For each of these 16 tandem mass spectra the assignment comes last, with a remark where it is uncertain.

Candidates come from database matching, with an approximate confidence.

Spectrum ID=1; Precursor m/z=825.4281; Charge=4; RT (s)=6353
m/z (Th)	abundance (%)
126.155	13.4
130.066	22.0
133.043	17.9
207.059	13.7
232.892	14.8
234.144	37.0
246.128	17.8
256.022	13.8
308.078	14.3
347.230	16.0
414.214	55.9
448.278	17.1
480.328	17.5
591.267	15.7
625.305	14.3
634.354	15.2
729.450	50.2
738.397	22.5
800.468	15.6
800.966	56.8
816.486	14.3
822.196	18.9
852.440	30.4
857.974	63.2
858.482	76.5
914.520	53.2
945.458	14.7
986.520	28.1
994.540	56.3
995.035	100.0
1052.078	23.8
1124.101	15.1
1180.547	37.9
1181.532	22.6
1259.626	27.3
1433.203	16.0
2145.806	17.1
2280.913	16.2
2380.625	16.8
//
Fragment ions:
133.043,immonium C(cam)
234.144,y(2)
347.230,y(3)
414.214,b(3)
448.278,y(4)
591.267,b(11)-NH3++
625.305,b(5)
729.450,y(7)
738.397,b(6)
800.468,y(14)++
816.486,y(8)
852.440,b(7)
857.974,y(15)++
858.482,y(15)++ iso1
914.520,y(16)++
994.540,y(17)++
995.035,y(17)++ iso1
1180.547,b(11)-H2O
1181.532,b(11)-NH3
Candidates, best first:
#1 IYHPNINSN[+0.9840]GSIC[+57.0215]LDILRSQWSPALTISK [0.40]

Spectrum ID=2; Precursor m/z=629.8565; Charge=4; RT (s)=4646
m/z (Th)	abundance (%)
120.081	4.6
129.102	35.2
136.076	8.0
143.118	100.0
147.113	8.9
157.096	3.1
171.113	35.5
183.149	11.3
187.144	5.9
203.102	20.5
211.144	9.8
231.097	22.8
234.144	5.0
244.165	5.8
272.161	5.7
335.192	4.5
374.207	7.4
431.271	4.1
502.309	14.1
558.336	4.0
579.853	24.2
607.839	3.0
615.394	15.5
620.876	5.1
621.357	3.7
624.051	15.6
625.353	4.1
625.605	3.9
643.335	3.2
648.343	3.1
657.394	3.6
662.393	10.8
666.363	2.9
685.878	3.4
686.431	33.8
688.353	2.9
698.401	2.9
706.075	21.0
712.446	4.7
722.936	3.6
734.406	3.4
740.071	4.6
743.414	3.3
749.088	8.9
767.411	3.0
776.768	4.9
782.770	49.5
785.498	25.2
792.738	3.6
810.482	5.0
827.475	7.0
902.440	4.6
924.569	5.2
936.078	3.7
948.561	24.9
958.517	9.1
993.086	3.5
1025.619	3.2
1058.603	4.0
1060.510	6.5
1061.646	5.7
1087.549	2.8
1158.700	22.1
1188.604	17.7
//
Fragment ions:
129.102,y(1)-H2O
136.076,immonium Y
143.118,a(2)
147.113,y(1)
157.096,internal VG
171.113,b(2)
183.149,internal PL-CO
203.102,internal TE-CO
211.144,internal PL
231.097,internal TE
244.165,a(3)
272.161,b(3)
374.207,internal PLY
431.271,y(3)
502.309,y(4)
579.853,y(10)++
615.394,y(5)
624.051,y(17)+++
625.353,p-H2O++++
625.605,p-NH3++++
657.394,internal PLYVAL
662.393,y(18)+++
686.431,y(6)
706.075,y(19)+++
722.936,y(13)++
749.088,y(20)+++
782.770,y(21)+++
785.498,y(7)
948.561,y(8)
993.086,y(18)++
1058.603,y(19)++
1061.646,y(9)
1158.700,y(10)
Candidates, best first:
#1 AVTEMN[+0.9840]GRIVGTKPLYVALAQRK [0.85]
Theoretical neutral mass: 2515.3945 Da
Protein's organism: Trichoplusia ni

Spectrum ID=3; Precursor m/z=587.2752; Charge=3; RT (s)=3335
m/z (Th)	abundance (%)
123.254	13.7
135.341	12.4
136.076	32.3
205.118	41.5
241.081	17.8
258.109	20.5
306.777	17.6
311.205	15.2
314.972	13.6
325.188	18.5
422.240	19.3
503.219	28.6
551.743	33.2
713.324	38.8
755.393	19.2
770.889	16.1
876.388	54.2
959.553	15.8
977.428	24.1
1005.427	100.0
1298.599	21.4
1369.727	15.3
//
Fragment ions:
136.076,immonium Y
205.118,y(2)
258.109,internal QE
325.188,internal PVQ
422.240,internal PPVQ
503.219,b(8)++
551.743,b(9)++
713.324,b(6)
755.393,y(7)
876.388,b(7)
977.428,a(8)
1005.427,b(8)
1298.599,b(11)
Candidates, best first:
#1 [+57.0215]-SERPEGYEPPVQESV [0.25]
#2 SERPE[+57.0215]GYEPPVQESV [0.05]

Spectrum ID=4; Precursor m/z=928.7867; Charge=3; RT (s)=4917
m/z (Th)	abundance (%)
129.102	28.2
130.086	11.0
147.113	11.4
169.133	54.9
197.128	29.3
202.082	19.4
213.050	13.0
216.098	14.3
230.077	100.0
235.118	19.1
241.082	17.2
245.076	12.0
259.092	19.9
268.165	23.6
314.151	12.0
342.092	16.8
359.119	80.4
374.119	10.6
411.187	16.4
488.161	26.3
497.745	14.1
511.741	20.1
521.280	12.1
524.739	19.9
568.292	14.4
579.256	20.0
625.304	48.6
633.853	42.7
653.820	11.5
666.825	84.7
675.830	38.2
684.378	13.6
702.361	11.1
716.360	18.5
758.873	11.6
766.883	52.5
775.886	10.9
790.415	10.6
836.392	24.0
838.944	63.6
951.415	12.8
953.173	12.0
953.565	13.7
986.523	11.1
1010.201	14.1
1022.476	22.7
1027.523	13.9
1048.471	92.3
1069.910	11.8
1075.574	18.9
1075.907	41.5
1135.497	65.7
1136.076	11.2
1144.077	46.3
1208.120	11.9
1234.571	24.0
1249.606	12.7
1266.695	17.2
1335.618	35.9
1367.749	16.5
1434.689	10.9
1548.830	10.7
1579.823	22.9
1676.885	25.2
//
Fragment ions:
129.102,a(1)
130.086,y(1)-NH3
147.113,y(1)
202.082,internal SGG
216.098,internal NT
511.741,b(9)++
521.280,b(4)
524.739,y(11)++
568.292,b(10)++
579.256,y(6)
625.304,b(11)++
666.825,b(12)-H2O++
675.830,b(12)++
716.360,b(13)-H2O++
766.883,b(14)-H2O++
775.886,b(14)++
836.392,y(9)
951.415,y(10)
1022.476,b(9)
1048.471,y(11)
1135.497,y(12)
1234.571,y(13)
1249.606,b(11)
1335.618,y(14)
1434.689,y(15)
Candidates, best first:
#1 [+43.0058]-INHLGHSGYLNTVTVSPDGSLC[+57.0215]ASGGK [0.75]

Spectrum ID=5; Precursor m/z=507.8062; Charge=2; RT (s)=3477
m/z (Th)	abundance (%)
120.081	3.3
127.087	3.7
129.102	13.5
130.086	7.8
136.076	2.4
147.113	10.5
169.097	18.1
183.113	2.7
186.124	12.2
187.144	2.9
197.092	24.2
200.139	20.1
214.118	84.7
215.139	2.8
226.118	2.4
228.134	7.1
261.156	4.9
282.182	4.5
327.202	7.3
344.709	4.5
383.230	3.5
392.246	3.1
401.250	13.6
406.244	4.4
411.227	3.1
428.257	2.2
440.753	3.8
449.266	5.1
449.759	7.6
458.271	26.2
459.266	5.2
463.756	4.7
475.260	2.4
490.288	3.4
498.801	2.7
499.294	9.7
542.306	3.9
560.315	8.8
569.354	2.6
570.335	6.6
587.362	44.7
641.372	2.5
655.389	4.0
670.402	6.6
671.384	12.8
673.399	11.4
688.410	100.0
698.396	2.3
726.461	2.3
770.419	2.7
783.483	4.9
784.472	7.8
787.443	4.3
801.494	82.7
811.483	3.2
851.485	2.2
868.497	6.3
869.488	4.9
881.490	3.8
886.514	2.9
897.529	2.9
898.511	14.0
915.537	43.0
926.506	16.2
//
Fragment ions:
129.102,y(1)-H2O
130.086,y(1)-NH3
147.113,y(1)
186.124,a(2)
187.144,internal LT-CO
197.092,b(2)-NH3
200.139,internal NL-CO
214.118,b(2)
215.139,internal LT
228.134,internal NL
261.156,y(2)
327.202,b(3)
344.709,y(6)++
392.246,y(7)-H2O++
401.250,y(7)++
411.227,b(4)-NH3
449.266,y(8)-H2O++
449.759,y(8)-NH3++
458.271,y(8)++
498.801,p-H2O++
499.294,p-NH3++
570.335,y(5)-NH3
587.362,y(5)
641.372,b(6)
670.402,y(6)-H2O
671.384,y(6)-NH3
688.410,y(6)
783.483,y(7)-H2O
784.472,y(7)-NH3
801.494,y(7)
868.497,b(8)
897.529,y(8)-H2O
898.511,y(8)-NH3
915.537,y(8)
Candidates, best first:
#1 VNLTGRLNK [0.99]
Theoretical neutral mass: 1013.5982 Da
Protein's organism: Trichoplusia ni

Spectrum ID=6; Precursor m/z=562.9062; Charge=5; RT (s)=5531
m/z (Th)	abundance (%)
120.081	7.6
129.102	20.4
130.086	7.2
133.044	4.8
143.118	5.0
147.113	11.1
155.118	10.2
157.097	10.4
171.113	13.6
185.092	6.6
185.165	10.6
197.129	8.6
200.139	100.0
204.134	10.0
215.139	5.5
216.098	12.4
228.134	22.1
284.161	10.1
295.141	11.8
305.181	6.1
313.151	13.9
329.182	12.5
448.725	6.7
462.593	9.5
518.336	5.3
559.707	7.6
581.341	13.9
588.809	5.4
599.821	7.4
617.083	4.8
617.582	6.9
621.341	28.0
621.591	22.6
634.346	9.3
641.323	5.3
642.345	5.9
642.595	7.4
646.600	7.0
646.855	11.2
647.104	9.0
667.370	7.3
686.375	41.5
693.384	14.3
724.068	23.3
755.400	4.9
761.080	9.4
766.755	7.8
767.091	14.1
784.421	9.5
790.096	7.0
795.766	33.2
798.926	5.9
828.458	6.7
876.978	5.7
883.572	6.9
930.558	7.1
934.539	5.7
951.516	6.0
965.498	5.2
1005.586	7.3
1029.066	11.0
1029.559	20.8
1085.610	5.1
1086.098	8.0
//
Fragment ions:
120.081,immonium F
129.102,y(1)-H2O
130.086,y(1)-NH3
143.118,internal IG-CO
147.113,y(1)
157.097,internal GV
171.113,internal IG
185.092,internal PS
197.129,internal LT-H2O
200.139,a(2)
204.134,y(2)
215.139,internal LT
216.098,internal SQ
228.134,b(2)
295.141,internal PSQ-H2O
305.181,y(3)
313.151,internal PSQ
329.182,b(3)
462.593,y(13)+++
581.341,y(11)++
634.346,y(17)+++
641.323,b(6)
646.855,b(12)-H2O++
667.370,y(18)+++
686.375,y(19)+++
693.384,y(13)++
724.068,y(20)+++
766.755,y(21)+++
767.091,y(21)+++ iso1
795.766,y(22)+++
876.978,y(16)-NH3++
934.539,y(8)
1005.586,y(9)
1029.066,y(19)++
1029.559,y(19)++ iso1
1085.610,y(20)++
Candidates, best first:
#1 [+57.0215]-GLTPSQIGVMLRDSHGVAQVRFVTGK [0.70]

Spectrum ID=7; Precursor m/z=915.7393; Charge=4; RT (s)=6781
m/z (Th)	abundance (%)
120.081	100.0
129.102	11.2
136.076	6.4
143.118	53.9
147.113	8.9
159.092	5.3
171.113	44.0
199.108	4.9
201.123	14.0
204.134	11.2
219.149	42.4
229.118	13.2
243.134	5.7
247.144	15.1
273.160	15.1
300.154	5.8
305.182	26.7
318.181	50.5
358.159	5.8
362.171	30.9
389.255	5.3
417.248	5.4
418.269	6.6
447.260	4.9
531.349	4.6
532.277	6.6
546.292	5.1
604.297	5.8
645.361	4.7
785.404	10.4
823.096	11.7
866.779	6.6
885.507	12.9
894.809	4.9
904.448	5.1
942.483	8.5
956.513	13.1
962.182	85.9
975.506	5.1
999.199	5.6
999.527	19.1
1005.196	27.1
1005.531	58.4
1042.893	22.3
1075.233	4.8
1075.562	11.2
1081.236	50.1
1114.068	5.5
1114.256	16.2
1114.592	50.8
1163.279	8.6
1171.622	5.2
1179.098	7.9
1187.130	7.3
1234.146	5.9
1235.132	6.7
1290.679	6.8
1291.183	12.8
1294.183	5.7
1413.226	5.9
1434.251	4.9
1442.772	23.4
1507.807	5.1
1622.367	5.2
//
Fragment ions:
120.081,immonium F
129.102,y(1)-H2O
136.076,immonium Y
143.118,a(2)
147.113,y(1)
171.113,b(2)
199.108,internal PT
201.123,y(4)-NH3++
204.134,y(2)
219.149,internal VF-CO
229.118,internal DL
243.134,internal LE
247.144,internal VF
305.182,y(3)
318.181,b(3)
358.159,internal DLE
362.171,internal FVD
389.255,a(4)
417.248,b(4)
418.269,y(4)
531.349,y(5)
532.277,b(5)
645.361,b(6)
885.507,y(8)
962.182,y(25)+++
1005.196,y(26)+++
1005.531,y(9)-NH3
1042.893,y(27)+++
1081.236,y(28)+++
1114.256,y(29)+++
1114.592,y(29)+++ iso1
1163.279,y(30)+++
1187.130,y(20)++
1294.183,y(22)++
1434.251,y(25)-NH3++
1442.772,y(25)++
Candidates, best first:
#1 AVFVDLEPTVVDEVRTGTYRQLFHPEQLITGK via the M+2 peak [0.90]
Theoretical neutral mass: 3656.9202 Da

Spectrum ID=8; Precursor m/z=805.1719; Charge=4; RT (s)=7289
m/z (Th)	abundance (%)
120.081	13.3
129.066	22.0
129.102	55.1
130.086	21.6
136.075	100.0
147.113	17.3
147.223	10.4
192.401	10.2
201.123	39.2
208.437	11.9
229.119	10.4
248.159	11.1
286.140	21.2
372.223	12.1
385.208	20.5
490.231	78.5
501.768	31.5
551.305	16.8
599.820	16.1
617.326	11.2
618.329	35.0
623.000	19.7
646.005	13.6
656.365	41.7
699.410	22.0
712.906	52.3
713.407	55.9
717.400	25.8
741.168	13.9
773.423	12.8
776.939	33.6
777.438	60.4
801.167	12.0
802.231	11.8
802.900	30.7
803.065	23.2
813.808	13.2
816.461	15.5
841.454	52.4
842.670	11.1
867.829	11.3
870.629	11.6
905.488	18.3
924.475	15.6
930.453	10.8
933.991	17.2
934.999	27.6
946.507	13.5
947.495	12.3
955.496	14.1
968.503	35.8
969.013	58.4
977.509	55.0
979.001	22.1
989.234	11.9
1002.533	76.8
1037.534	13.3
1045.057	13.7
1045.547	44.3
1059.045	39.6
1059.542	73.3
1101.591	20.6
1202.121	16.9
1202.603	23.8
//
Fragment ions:
129.102,y(1)-H2O
130.086,y(1)-NH3
136.075,immonium Y
147.113,y(1)
201.123,internal EV-CO
229.119,internal EV
286.140,internal VGE
385.208,internal VGEV
490.231,y(4)
501.768,y(9)++
551.305,y(10)++
599.820,b(9)++
618.329,y(5)
623.000,b(15)+++
656.365,b(10)++
699.410,b(5)
712.906,b(11)++
713.407,b(11)++ iso1
717.400,y(6)
776.939,b(12)++
777.438,b(12)++ iso1
816.461,y(7)
841.454,b(13)++
905.488,b(14)++
933.991,b(15)++
968.503,b(16)-H2O++
969.013,b(16)-NH3++
977.509,b(16)++
1002.533,y(9)
1059.045,b(17)++
1059.542,b(17)++ iso1
1101.591,y(10)
Candidates, best first:
#1 [+43.0058]-VRMLREELQLLQEQGSYVGEVVKPMDK [0.80]

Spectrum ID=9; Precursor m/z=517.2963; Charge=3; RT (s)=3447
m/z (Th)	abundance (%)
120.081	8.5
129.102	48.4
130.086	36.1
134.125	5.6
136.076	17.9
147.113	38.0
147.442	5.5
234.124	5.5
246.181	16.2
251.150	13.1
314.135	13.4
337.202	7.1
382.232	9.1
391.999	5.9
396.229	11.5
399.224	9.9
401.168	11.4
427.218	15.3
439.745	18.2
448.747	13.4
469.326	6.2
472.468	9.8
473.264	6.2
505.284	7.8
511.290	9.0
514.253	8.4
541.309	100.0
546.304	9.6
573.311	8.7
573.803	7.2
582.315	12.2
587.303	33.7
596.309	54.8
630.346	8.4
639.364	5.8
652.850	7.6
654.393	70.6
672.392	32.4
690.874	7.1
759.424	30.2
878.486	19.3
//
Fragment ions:
129.102,y(1)-H2O
130.086,y(1)-NH3
147.113,y(1)
246.181,y(2)
251.150,internal LH
314.135,internal PSE
396.229,b(6)++
401.168,internal SPSE
427.218,internal PSEI
439.745,b(7)++
448.747,y(8)++
505.284,y(9)++
511.290,p-H2O+++
541.309,b(4)
587.303,b(10)-H2O++
596.309,b(10)++
652.850,b(11)++
654.393,b(5)
672.392,y(6)
759.424,y(7)
878.486,b(7)
Candidates, best first:
#1 [+57.0215]-RVIDLHSPSEIVK [0.60]
#2 RVID[+57.0215]LHSPSEIVK [0.05]

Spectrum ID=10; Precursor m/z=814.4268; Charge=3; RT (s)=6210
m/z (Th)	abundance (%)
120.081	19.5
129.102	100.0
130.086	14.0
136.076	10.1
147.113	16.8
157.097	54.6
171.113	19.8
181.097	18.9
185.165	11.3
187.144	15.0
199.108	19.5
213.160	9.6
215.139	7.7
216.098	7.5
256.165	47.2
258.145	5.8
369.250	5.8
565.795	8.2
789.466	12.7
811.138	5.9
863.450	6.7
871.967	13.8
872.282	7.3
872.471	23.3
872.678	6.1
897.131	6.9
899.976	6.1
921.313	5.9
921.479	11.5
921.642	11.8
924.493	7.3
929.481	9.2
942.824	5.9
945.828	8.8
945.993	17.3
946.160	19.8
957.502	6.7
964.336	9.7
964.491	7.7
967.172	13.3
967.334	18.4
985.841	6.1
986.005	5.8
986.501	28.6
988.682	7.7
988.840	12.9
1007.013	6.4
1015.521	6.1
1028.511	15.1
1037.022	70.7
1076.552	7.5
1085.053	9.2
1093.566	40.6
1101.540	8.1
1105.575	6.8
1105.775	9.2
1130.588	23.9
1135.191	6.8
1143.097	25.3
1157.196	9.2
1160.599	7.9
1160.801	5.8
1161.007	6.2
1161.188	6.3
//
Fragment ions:
129.102,a(1)
130.086,y(1)-NH3
147.113,y(1)
157.097,b(1)
171.113,internal TP-CO
181.097,internal TP-H2O
185.165,internal VI-CO
187.144,internal IT-CO
199.108,internal TP
213.160,internal VI
215.139,internal IT
216.098,internal TN
256.165,b(2)
369.250,b(3)
565.795,y(9)++
789.466,y(6)
863.450,y(14)-NH3++
871.967,y(14)++
872.471,y(14)++ iso1
929.481,y(15)++
986.501,y(16)++
1015.521,y(8)-H2O
1028.511,y(17)-NH3++
1037.022,y(17)++
1085.053,y(18)-NH3++
1093.566,y(18)++
1130.588,y(9)
1143.097,y(19)++
Candidates, best first:
#1 [+43.0058]-IVITNDQNRLTPEDIERMIK [0.40]

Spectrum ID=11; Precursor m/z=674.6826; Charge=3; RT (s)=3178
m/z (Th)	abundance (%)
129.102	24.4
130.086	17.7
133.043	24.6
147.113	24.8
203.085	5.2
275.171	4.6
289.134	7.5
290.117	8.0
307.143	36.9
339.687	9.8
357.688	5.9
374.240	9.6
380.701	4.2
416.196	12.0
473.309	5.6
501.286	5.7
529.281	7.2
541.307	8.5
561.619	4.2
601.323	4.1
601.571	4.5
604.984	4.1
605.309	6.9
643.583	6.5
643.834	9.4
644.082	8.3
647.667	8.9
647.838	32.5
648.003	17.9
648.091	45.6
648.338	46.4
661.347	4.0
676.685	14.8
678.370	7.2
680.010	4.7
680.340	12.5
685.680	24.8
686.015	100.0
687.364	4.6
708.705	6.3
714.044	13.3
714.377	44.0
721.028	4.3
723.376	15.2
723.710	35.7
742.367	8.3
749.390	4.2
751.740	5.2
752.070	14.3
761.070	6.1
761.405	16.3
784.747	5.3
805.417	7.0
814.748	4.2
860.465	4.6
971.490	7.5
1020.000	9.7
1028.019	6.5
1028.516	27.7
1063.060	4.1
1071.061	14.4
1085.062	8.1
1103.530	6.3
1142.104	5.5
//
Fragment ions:
129.102,y(1)-H2O
130.086,y(1)-NH3
133.043,immonium C(cam)
147.113,y(1)
275.171,y(3)
339.687,b(5)++
541.307,b(4)
661.347,b(5)-NH3
678.370,b(5)
1103.530,y(11)
Candidates, best first:
#1 [+43.0058]-REIVHLQAGQC[+57.0215]GNQIGAK [0.15]
#2 [+43.0058]-REIVHIQAGQC[+57.0215]GNQIGAK [0.15]

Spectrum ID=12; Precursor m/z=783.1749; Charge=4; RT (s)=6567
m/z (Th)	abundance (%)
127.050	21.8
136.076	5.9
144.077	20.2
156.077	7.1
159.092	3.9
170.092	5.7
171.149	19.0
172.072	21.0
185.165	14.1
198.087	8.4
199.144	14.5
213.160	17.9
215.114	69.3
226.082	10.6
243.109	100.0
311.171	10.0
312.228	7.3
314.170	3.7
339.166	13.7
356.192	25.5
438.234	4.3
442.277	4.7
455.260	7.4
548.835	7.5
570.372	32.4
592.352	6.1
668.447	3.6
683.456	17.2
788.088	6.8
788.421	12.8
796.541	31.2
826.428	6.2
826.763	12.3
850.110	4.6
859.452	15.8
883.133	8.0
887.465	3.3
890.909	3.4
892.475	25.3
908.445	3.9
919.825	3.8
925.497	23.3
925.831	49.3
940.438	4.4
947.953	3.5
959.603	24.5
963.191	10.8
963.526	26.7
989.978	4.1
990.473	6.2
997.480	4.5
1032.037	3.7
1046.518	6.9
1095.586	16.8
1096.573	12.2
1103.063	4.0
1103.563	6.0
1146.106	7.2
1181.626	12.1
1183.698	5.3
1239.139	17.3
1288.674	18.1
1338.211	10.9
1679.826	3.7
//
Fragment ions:
136.076,immonium Y
144.077,a(1)
159.092,immonium W
171.149,internal VV-CO
172.072,b(1)
185.165,internal IV-CO
199.144,internal VV
213.160,internal IV
215.114,a(2)
226.082,b(2)-NH3
243.109,b(2)
312.228,internal IVV
314.170,internal VVD
339.166,b(3)-NH3
356.192,b(3)
438.234,b(4)-NH3
455.260,b(4)
548.835,y(9)++
570.372,y(5)
592.352,y(10)++
683.456,y(6)
788.088,y(19)+++
788.421,y(19)+++ iso1
796.541,y(7)
826.428,y(20)+++
826.763,y(20)+++ iso1
859.452,y(21)+++
892.475,y(22)+++
925.497,y(23)+++
925.831,y(23)+++ iso1
959.603,y(8)
963.191,y(24)+++
963.526,y(24)+++ iso1
1095.586,y(17)++
1146.106,y(18)++
1181.626,y(19)++
1183.698,y(10)
1239.139,y(20)++
1288.674,y(21)++
1338.211,y(22)++
Candidates, best first:
#1 [+57.0215]-NAIVVVDATPFRQWYESHYLLPLGRK [0.70]

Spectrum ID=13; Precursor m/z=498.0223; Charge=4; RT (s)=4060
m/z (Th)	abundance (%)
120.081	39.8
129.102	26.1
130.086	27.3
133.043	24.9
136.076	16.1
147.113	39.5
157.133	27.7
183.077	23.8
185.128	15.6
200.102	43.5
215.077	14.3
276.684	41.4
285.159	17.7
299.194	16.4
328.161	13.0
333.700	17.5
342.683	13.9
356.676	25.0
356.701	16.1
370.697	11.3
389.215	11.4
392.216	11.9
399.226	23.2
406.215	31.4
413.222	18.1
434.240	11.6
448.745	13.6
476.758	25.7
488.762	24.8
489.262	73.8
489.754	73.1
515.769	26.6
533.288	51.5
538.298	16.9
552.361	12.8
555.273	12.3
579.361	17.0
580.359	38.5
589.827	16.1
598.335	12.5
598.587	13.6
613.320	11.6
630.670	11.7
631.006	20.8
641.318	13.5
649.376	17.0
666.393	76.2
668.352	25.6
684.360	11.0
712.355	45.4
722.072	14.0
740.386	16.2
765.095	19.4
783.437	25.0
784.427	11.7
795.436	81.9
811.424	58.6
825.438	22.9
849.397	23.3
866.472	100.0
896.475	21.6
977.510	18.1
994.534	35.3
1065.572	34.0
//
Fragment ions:
129.102,y(1)-H2O
130.086,y(1)-NH3
133.043,immonium C(cam)
136.076,immonium Y
147.113,y(1)
157.133,internal AI-CO
185.128,internal AI
200.102,internal AQ
333.700,y(5)++
370.697,b(7)++
389.215,y(6)-H2O++
406.215,b(8)++
488.762,y(8)-H2O++
533.288,y(9)++
552.361,a(6)
579.361,y(4)
580.359,b(6)
589.827,y(10)++
630.670,y(17)+++
631.006,y(17)+++ iso1
666.393,y(5)
740.386,b(7)
795.436,y(6)
811.424,b(8)
866.472,y(7)
977.510,y(8)-NH3
994.534,y(8)
1065.572,y(9)
Candidates, best first:
#1 VAT[-18.0106]RGLC[+57.0215]AIAQAESLRYK [0.80]

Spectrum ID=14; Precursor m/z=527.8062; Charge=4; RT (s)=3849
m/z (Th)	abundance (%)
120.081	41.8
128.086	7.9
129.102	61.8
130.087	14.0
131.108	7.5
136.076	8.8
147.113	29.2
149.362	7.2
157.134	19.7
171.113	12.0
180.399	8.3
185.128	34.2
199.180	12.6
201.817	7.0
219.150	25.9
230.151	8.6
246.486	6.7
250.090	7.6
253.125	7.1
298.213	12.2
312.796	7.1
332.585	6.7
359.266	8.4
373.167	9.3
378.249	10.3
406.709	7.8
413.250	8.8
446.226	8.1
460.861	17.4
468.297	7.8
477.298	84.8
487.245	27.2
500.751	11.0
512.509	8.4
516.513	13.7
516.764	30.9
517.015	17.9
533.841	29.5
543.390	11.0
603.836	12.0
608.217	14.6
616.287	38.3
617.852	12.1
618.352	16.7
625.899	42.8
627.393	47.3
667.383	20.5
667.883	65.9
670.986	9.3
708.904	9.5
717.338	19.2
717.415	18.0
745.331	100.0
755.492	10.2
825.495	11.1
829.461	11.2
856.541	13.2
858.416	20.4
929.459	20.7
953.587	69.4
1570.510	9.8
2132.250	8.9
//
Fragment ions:
129.102,y(1)-H2O
130.087,y(1)-NH3
147.113,y(1)
157.134,internal IA-CO
185.128,internal IA
230.151,internal TK
298.213,internal IAI
373.167,b(5)++
378.249,y(6)++
468.297,y(8)-H2O++
477.298,y(8)++
487.245,b(3)
533.841,y(9)++
616.287,b(4)
625.899,y(11)++
627.393,y(5)
717.338,a(5)
745.331,b(5)
755.492,y(6)
856.541,y(7)
858.416,b(6)
929.459,b(7)
953.587,y(8)
Candidates, best first:
#1 [+57.0215]-RIC[+57.0215]EEIAIIPTKPLRNK [0.70]

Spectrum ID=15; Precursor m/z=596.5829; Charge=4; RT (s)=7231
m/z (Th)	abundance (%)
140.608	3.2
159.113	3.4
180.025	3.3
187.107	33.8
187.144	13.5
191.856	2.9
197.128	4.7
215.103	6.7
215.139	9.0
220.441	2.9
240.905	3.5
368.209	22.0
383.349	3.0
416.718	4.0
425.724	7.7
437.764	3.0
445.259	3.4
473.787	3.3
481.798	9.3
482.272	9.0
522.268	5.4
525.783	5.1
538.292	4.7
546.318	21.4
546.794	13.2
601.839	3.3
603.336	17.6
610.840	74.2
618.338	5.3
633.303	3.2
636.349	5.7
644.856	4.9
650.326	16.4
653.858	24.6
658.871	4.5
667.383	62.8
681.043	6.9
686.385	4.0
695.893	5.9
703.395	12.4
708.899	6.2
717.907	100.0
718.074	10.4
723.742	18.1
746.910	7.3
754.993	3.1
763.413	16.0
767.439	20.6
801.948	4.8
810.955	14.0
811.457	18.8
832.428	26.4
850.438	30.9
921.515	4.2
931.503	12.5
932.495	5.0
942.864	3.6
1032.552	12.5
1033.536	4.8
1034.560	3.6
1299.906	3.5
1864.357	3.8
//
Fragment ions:
187.107,a(2)
187.144,internal TL-CO
197.128,internal TL-H2O
215.103,b(2)
215.139,internal TL
416.718,b(7)-H2O++
425.724,b(7)++
445.259,y(11)+++
481.798,y(8)++
522.268,b(4)
525.783,b(9)++
546.318,y(9)++
601.839,y(10)-H2O++
610.840,y(10)++
633.303,b(5)-NH3
650.326,b(5)
658.871,y(11)-NH3++
667.383,y(11)++
708.899,y(12)-H2O++
717.907,y(12)++
723.742,y(18)+++
763.413,b(6)
767.439,y(13)++
801.948,y(14)-H2O++
810.955,y(14)++
811.457,y(14)++ iso1
832.428,b(7)-H2O
850.438,b(7)
931.503,b(8)-H2O
1032.552,b(9)-H2O
1033.536,b(9)-NH3
Candidates, best first:
#1 DVIH[+57.0215]QLSVTLEELYRGAVRK [0.70]

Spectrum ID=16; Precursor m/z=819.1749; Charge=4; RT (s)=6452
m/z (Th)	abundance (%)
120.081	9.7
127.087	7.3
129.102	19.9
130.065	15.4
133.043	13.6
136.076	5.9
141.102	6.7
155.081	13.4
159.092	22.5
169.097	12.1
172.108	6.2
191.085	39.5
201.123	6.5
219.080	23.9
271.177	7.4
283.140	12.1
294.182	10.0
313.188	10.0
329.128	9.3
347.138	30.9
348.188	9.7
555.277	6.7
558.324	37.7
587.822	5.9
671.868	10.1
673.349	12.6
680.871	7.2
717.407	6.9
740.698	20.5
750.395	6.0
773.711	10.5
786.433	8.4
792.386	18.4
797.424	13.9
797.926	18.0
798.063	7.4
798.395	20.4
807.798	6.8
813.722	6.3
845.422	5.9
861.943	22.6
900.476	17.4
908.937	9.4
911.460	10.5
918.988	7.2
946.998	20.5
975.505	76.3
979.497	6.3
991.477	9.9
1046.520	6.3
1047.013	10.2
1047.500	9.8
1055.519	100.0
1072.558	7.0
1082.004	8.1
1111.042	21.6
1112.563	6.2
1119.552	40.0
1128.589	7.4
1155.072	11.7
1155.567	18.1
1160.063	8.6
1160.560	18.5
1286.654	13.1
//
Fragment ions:
127.087,b(2)-H2O++
129.102,y(1)-H2O
133.043,immonium C(cam)
159.092,immonium W
172.108,b(1)
271.177,b(2)
348.188,y(3)
558.324,y(5)
587.822,b(12)++
671.868,b(14)-H2O++
673.349,y(6)
680.871,b(14)++
786.433,y(7)
845.422,b(16)-NH3++
900.476,y(8)
1128.589,y(10)
1286.654,y(12)
Candidates, best first:
#1 [+43.0058]-KVPGAHAIGVNSVSWC[+57.0215]PAISADLNLDPLSNK [0.35]

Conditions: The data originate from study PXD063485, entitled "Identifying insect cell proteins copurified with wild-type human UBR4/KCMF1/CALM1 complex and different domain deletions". The specimen is from Trichoplusia ni. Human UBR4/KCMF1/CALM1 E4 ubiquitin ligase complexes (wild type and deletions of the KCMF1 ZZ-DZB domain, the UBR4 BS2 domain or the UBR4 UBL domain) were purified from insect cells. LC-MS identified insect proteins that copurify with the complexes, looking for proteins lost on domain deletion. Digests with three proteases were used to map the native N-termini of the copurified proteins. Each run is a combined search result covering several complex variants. Experimental condition: strain: High Five cells; material: purified recombinant human UBR4/KCMF1/CALM1 complex with copurified insect proteins; extract: HisTrap affinity and size-exclusion purification. The protein sample was treated with trypsin for digestion. Fragmentation by HCD; spectra measured on Orbitrap Exploris 480.